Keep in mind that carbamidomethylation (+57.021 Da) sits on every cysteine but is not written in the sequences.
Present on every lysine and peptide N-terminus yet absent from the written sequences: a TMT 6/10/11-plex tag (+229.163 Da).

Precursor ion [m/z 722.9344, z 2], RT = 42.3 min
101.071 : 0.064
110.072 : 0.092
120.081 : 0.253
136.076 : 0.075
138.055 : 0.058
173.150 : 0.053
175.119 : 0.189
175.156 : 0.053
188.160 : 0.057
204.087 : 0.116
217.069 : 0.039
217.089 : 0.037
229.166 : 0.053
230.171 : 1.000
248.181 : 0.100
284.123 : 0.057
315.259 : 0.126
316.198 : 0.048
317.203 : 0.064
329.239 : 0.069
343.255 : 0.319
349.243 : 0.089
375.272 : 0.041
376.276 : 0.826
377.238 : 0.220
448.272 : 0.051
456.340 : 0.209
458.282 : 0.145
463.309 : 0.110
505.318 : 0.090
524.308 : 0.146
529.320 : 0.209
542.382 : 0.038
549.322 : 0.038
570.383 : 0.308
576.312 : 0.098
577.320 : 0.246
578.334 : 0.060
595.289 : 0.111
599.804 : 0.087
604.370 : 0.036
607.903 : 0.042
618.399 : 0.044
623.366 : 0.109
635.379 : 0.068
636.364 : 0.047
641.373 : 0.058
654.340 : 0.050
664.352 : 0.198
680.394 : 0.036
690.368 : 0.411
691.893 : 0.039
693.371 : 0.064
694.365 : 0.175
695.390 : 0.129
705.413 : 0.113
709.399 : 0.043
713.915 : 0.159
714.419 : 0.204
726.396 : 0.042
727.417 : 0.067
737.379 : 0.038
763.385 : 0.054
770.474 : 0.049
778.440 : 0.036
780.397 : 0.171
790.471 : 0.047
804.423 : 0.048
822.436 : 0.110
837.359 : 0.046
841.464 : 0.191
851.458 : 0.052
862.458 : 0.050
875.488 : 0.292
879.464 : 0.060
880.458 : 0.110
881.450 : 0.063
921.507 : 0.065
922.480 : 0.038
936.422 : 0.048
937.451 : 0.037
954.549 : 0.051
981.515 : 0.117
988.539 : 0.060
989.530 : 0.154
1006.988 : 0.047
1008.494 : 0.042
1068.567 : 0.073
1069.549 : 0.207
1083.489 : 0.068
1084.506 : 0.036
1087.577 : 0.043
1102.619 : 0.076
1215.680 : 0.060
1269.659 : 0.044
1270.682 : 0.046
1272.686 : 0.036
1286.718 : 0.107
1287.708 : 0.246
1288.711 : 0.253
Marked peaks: 376.276 -> y1; 505.318 -> y2; 618.399 -> y3; 778.440 -> y4; 875.488 -> y5; 989.530 -> y6; 1102.619 -> y7; 343.255 -> b1; 456.340 -> b2; 570.383 -> b3; 315.259 -> a1; 542.382 -> a3; 714.419 -> precursor-NH3^2; 230.171 -> tag ion
Candidates, best first:
1. LLNPCLEK - very high, 99%
Formula: C59[13C]8H115N13[15N]2O17S
Theoretical neutral mass: 1443.8525 Da
Backbone bonds with an ion: 7 of 7
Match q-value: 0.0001
Measured neutral mass: 1443.854 Da
Stretches of unproven order: none

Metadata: The sample analysed here came from Rattus norvegicus. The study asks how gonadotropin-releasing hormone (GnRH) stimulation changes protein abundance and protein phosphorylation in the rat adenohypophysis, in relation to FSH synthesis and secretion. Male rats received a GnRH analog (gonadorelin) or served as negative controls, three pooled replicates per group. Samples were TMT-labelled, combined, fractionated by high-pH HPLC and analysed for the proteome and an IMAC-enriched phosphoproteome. Conditions of this sample: material: adenohypophysis; multiplexed conditions: negative control and GnRH (gonadorelin) treated. The sample was digested using trypsin. MS instrument: Q Exactive HF | fragmentation: HCD.